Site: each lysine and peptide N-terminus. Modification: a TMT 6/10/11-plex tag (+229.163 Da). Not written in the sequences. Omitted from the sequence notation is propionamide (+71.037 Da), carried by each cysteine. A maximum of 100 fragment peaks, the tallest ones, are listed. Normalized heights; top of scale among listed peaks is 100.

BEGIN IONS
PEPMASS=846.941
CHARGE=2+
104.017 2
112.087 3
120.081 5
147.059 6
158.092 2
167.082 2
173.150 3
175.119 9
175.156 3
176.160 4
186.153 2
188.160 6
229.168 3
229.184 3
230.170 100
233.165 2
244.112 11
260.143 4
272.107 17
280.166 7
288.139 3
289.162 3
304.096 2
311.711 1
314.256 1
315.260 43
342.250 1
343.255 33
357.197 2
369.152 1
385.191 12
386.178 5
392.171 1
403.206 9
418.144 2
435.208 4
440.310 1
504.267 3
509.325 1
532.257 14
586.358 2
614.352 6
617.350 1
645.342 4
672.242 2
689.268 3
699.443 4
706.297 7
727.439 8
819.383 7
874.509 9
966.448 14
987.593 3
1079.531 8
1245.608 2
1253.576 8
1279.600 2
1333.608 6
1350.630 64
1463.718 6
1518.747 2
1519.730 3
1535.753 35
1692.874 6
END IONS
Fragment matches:
mz,ion
112.087,immonium R-NH3
120.081,immonium F
158.092,y1-NH3
175.119,y1
230.170,whole tag
244.112,internal PC-CO
260.143,internal CI-CO
272.107,internal PC
288.139,internal CI
289.162,y2
304.096,internal CE
315.260,a1
343.255,b1
385.191,internal PCI
386.178,y3-NH3
403.206,y3
435.208,internal CIF
440.310,b2
532.257,internal PCIF
586.358,a3
614.352,b3
645.342,internal PCIFI
689.268,y5-NH3
699.443,a4
706.297,y5
727.439,b4
819.383,y6
874.509,b5
966.448,y7
987.593,b6
1079.531,y8
1253.576,y9
1333.608,y10-NH3
1350.630,y10
1692.874,prec
Top hit: LPCIFICENNR
Match confidence: confident
Alternative assignments: none close
Mods: only the fixed ones; Formula: C71[13C]4H122N19[15N]O20S2; Share of listed intensity explained: 80%; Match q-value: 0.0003; Protein: Pyruvate dehydrogenase E1 component subunit alpha, somatic form, mitochondrial (Pdha1, P35486); Organism: Mus musculus; Observed mass: 1691.867 Da

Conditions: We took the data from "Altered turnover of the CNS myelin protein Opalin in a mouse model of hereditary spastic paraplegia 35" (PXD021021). Material from Mus musculus was analysed. Myelin purified from brain by sucrose gradient; acetone precipitation, DTT reduction, acrylamide alkylation, trypsin digestion, TMTsixplex labelling, OFFGEL fractionation (12 fractions), StageTip desalting; Easy-nLC C18 60 min gradient, Orbitrap Velos HCD top10. Sample conditions: material: brain myelin; mixed conditions: wild type and FA2H knockout at 6, 13 and 17 months. Digestion protease: trypsin. The mass spectrometer was LTQ Orbitrap Velos. These are deconvoluted peaks, so an ion of higher charge, the precursor included, can appear at its 1+ m/z.